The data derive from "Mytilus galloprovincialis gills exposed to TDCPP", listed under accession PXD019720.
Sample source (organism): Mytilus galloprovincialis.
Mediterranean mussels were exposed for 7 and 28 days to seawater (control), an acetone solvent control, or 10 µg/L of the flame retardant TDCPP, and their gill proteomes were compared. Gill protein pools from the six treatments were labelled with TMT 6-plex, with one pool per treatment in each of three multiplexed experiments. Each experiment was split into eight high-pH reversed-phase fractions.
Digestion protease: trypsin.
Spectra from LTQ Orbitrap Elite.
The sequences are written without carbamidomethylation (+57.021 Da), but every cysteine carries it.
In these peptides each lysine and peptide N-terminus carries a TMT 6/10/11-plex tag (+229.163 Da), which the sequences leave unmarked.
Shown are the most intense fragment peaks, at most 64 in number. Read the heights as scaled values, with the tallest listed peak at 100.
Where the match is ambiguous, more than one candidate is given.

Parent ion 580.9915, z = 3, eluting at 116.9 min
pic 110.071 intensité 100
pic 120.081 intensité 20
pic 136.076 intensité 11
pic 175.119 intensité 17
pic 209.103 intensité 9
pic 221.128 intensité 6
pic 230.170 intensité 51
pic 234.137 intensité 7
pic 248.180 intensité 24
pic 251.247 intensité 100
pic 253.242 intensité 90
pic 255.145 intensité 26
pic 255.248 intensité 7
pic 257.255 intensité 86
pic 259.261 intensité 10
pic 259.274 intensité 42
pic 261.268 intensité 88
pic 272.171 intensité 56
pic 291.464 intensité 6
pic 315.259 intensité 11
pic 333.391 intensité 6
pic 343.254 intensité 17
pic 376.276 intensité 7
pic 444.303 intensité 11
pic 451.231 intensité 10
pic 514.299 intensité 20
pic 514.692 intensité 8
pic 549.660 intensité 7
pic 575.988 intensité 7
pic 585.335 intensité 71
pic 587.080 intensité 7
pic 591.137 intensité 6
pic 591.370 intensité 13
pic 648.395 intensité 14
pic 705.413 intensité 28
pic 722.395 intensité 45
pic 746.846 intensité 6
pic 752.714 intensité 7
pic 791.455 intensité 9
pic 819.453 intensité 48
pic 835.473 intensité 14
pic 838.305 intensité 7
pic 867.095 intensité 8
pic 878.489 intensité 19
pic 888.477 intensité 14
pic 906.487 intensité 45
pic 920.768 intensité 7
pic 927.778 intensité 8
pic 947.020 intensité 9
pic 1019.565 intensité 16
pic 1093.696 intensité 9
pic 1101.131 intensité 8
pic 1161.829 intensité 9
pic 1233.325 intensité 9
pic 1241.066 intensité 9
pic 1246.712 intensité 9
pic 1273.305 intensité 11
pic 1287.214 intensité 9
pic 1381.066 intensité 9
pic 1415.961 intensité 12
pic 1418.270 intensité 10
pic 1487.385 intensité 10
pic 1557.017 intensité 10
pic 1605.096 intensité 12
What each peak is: {"immonium H": 110.07, "immonium F": 120.08, "y1": 175.12, "HA internal": 209.10, "cleaved tag": 230.17, "y2-NH3": 255.15, "y2": 272.17, "a1": 315.26, "b1": 343.25, "b2": 444.30, "HAIE internal": 451.23, "y4": 514.30, "y5": 585.34, "b3": 591.37, "b4": 648.40, "b5": 705.41, "y6": 722.40, "b6": 819.45, "y7": 835.47, "a7": 878.49, "b7-H2O": 888.48, "b7": 906.49, "b8": 1019.57}
Best match: ITFGGNSLHAIEPR (prob. 99%)
Elemental formula: C75[13C]4H126N21[15N]O22 | Explained intensity: 48% | From protein: Copine C-terminal domain-containing protein (MGAL_10B024749, A0A8B6BPR3) | Location: 205-218 | Organism: Mytilus galloprovincialis | Precursor neutral mass: 1739.953 Da | Order not fixed by the main ion series: I11-E12